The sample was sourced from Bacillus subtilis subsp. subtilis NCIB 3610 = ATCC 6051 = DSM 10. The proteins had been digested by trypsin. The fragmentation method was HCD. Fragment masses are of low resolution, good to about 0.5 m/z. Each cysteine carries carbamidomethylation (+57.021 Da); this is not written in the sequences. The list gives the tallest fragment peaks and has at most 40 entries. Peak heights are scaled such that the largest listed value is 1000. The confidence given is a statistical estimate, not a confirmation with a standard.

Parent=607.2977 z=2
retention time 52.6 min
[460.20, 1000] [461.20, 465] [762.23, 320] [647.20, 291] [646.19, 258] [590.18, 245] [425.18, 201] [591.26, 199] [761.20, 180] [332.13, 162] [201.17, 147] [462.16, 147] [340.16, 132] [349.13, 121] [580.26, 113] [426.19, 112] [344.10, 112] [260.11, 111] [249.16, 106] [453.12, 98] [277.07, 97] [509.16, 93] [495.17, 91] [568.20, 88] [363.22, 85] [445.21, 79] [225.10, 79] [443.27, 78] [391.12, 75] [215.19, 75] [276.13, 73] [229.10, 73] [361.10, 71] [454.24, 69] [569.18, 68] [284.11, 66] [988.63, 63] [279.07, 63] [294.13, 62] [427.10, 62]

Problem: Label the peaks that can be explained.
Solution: 225.10 b2, 276.13 y2, 340.16 b3, 363.22 y3, 425.18 a4, 443.27 y4-NH3, 453.12 b4, 460.20 y4, 495.17 y8^2+, 568.20 b5, 646.19 y5, 761.20 y6

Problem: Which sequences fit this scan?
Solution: (pyro)-QLDIDWPSTR
Confidence: 99%

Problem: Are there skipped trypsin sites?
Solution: None were missed.

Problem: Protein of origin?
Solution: S-alkylcysteine N-acetyltransferase (snaA, O34350), residues 30 to 39.